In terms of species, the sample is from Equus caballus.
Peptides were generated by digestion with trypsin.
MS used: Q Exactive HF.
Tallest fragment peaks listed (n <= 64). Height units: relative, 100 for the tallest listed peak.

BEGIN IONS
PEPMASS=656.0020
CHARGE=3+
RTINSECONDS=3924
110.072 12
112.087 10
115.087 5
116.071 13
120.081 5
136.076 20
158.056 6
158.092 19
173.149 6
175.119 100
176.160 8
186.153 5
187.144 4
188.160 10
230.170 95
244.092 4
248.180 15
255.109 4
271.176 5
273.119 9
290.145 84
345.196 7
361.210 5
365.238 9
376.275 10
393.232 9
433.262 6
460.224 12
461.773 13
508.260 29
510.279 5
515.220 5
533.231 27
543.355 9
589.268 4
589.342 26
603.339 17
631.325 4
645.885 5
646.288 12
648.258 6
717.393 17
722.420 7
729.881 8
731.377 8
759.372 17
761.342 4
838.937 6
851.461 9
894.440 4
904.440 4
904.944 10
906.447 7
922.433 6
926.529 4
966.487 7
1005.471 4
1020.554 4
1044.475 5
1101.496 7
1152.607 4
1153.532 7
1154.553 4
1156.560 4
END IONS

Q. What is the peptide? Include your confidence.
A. [+229.1629]-YDK[+229.1629]GPWLDQDDR (99%)

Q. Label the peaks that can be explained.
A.
* 112.087 = imm(R-NH3)
* 136.076 = imm(Y)
* 158.092 = y1-NH3
* 175.119 = y1
* 230.170 = cleaved tag
* 244.092 = int(DQ)
* 273.119 = y2-NH3
* 290.145 = y2
* 365.238 = a1
* 393.232 = b1
* 433.262 = b3^2+
* 461.773 = b4^2+
* 508.260 = b2
* 515.220 = y4-H2O
* 533.231 = y4
* 603.339 = b6^2+
* 648.258 = y5
* 717.393 = b8^2+
* 729.881 = y10^2+
* 761.342 = y6
* 838.937 = b10^2+
* 1044.475 = y8
* 1101.496 = y9

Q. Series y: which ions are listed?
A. y1, y2, y4, y5, y6, y8, y9 and y10.

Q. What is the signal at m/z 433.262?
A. At m/z 433.262: b3^2+, corresponding to the first 3 residues (YDK), charge 2+.

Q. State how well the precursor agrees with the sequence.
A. Referenced to the computed m/z of 656.0072, the error is -7.9 ppm.

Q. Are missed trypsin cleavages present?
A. Missed cleavages: 1; C-terminal to K3.